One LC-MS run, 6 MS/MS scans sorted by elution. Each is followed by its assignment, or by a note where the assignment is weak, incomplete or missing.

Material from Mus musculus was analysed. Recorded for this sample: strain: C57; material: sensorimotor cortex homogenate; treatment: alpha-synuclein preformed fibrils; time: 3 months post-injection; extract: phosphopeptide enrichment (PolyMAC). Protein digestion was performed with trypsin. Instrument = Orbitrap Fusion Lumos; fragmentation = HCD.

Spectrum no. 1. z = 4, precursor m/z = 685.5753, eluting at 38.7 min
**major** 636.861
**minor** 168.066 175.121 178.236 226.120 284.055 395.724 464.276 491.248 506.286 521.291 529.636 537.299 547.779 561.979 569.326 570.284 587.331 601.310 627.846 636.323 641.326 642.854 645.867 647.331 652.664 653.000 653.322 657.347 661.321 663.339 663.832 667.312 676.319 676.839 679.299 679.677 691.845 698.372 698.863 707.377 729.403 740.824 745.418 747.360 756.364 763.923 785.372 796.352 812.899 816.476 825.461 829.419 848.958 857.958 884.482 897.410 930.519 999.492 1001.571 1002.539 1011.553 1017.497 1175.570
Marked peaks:
175.121 y1 +R
537.299 y4 +PHQ
395.724 y6^2 +PR
740.824 y12^2
601.310 b6
829.419 b8 +LD
1017.497 b10 +ST
570.284 y9-H3PO4^2
663.339 y11-H3PO4^2
691.845 y12-H3PO4^2
756.364 y13-H3PO4^2
796.352 y13-H2O^2
812.899 y14-H3PO4^2
999.492 b10-H2O
What it could be:
#1 RNSVGSLDSTIEGSVIS[Phospho]S[Phospho]PRPHQR - 60%
#2 RNSVGSLDSTIEGS[Phospho]VISS[Phospho]PRPHQR - 25%
#3 RNSVGSLDSTIEGS[Phospho]VIS[Phospho]SPRPHQR - 5%
Localization is not certain.

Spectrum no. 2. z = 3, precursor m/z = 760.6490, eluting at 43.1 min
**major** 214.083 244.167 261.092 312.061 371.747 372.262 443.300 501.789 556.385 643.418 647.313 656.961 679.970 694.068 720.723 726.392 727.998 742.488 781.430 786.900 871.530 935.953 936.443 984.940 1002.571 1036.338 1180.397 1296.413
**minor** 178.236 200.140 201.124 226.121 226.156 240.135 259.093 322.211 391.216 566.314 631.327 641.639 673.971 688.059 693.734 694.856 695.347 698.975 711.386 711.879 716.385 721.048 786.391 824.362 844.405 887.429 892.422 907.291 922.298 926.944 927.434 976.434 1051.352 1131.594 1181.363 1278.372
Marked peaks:
244.167 y2 +PK
372.262 y3 +K
443.300 y4 +A
556.385 y5 +L
643.418 y6 +S
322.211 y6^2
742.488 y7 +V
371.747 y7^2
871.530 y8 +E
1002.571 y9 +M
501.789 y9^2
566.314 y10^2 +E
694.856 y13^2 +GAE
984.940 y18^2
656.961 y18^3
312.061 b3 +SGS[Phospho]
1278.372 b12
226.156 y2-H2O
786.391 y15-H3PO4^2
887.429 y17-H3PO4^2
935.953 y18-H3PO4^2
976.434 y18-NH3^2
214.083 b3-H3PO4
922.298 b10-H3PO4
1051.352 b11-H3PO4
1180.397 b12-H3PO4
200.140 internal-AK
201.124 internal-SL
259.093 internal-EE
261.092 internal-EM
786.900 y15-H3PO4^2 iso1
What it could be:
#1 SGS[Phospho]PSDNS[Phospho]GAEEMEVSLAKPK - 70%
#2 S[Phospho]GSPSDNS[Phospho]GAEEMEVSLAKPK - 15%
#3 SGS[Phospho]PS[Phospho]DNSGAEEMEVSLAKPK - 10%
Localization is not certain.

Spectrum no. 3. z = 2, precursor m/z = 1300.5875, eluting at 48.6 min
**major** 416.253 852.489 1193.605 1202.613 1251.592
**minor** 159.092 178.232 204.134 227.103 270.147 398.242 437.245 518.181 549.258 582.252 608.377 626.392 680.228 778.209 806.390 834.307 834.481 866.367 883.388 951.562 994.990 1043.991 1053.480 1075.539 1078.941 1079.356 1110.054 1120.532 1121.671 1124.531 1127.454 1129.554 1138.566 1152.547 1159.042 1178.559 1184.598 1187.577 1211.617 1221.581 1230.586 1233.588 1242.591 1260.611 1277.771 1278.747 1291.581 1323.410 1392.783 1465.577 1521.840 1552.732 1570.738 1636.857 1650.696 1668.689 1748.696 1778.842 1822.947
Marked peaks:
416.253 y4
626.392 y6 +PL
852.489 y8 +PE
951.562 y9 +V
1121.671 y11 +GL
1277.771 y12 +R
1392.783 y13 +D
1521.840 y14 +E
1636.857 y15 +D
1822.947 y17 +SV
1124.531 y20^2 +S[Phospho]EE
778.209 b6
1079.356 b9 +SVD
1323.410 b11 +ED
1748.696 b15
398.242 y4-H2O
608.377 y6-H2O
834.481 y8-H2O
1075.539 y20-H3PO4^2
1159.042 y21-H3PO4^2
680.228 b6-H3PO4
1650.696 b15-H3PO4
1043.991 b19-H3PO4^2
1178.559 b22-H3PO4^2
1251.592 prec-H3PO4^2
1291.581 prec-H2O^2
227.103 internal-PE
270.147 internal-PTA
437.245 internal-PEPL
What it could be:
#1 KGS[Phospho]S[Phospho]EESVDEDRGLVPEPLPTAK - 98%

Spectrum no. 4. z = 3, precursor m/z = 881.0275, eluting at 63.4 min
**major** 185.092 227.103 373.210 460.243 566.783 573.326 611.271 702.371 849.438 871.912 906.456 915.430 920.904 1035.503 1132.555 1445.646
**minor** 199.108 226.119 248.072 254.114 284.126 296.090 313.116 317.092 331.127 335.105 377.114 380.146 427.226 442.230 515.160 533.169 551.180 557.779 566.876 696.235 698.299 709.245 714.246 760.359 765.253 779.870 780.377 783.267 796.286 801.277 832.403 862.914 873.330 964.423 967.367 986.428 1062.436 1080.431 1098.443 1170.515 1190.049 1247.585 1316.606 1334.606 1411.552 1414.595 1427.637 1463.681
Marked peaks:
373.210 y3 +PEK
460.243 y4 +S
573.326 y5 +I
702.371 y6 +E
849.438 y7 +F
906.456 y8 +G
1035.503 y9 +E
1132.555 y10 +P
566.783 y10^2
1247.585 y11 +D
1414.595 y12 +S[Phospho]
920.904 y16^2
964.423 y17^2 +S
335.105 b3 +SSC[Carbamidomethyl]
551.180 b5 +SE
714.246 b6 +Y
801.277 b7 +S
1098.443 b10 +PSI
442.230 y4-H2O
557.779 y10-H2O^2
1316.606 y12-H3PO4
1445.646 y13-H3PO4
779.870 y14-H3PO4^2
871.912 y16-H3PO4^2
915.430 y17-H3PO4^2
317.092 b3-H2O
533.169 b5-H2O
696.235 b6-H2O
783.267 b7-H2O
1080.431 b10-H2O
1411.552 b13-H3PO4
185.092 internal-SP
199.108 internal-PE-CO
227.103 internal-PE
248.072 internal-SC[Carbamidomethyl]
284.126 internal-PEG
377.114 internal-C[Carbamidomethyl]SE
380.146 internal-SEY
709.245 internal-PSIES[Phospho]D
780.377 y14-H3PO4^2 iso1
What it could be:
#1 SSC[Carbamidomethyl]SEYSPSIES[Phospho]DPEGFEISPEK - 98%

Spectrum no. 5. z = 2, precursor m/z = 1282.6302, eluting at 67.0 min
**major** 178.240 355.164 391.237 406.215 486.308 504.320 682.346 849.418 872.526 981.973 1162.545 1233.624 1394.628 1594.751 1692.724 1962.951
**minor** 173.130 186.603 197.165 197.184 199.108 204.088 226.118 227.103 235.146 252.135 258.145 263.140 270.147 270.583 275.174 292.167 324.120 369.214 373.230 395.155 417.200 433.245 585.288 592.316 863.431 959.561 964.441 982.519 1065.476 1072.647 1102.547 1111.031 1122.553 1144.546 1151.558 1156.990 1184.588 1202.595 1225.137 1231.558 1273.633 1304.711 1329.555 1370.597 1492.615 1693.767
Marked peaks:
275.174 y2 +QK
406.215 y3 +M
592.316 y5 +SV
849.418 y7 +EQ
964.441 y8 +D
1162.545 y10 +PT
1329.555 y11 +S[Phospho]
1492.615 y12 +Y
1692.724 y14 +SL
1151.558 y20^2
263.140 b2 +VY
391.237 b3 +K
504.320 b4 +L
872.526 b8
959.561 b9 +S
1072.647 b10 +L
258.145 y2-NH3
1144.546 y10-H2O
1231.558 y11-H3PO4
1394.628 y12-H3PO4
1594.751 y14-H3PO4
1962.951 y18-H3PO4
981.973 y18-H3PO4^2
373.230 b3-H2O
486.308 b4-H2O
1304.711 b12-H3PO4
235.146 a2
1233.624 prec-H3PO4^2
1273.633 prec-H2O^2
199.108 internal-PT
252.135 internal-PTA-H2O
270.147 internal-PTA
292.167 internal-YK
369.214 internal-PTAV
What it could be:
#1 VYKLPTAVSLYS[Phospho]PTDEQSVMQK - 99%

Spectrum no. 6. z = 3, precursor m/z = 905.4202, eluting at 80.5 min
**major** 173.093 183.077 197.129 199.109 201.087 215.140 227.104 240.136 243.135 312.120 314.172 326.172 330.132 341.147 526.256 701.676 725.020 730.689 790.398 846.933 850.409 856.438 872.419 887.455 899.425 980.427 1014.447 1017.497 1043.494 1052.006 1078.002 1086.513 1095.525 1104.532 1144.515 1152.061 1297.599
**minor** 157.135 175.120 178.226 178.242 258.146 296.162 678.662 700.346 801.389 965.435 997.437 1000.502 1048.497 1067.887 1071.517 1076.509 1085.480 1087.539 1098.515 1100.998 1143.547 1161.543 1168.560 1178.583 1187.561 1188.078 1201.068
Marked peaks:
175.120 y1 +R
790.398 y12^2
846.933 y13^2 +L
1017.497 y16^2 +PED
1100.998 y17^2 +S[Phospho]
1144.515 y18^2 +S
1201.068 y19^2 +L
243.135 b2 +EL
314.172 b3 +A
1052.006 y17-H3PO4^2
1095.525 y18-H3PO4^2
1152.061 y19-H3PO4^2
296.162 b3-H2O
215.140 a2
899.425 prec-H2O^3
What it could be:
#1 ELALSS[Phospho]PEDLTQDFEELKREER - 90%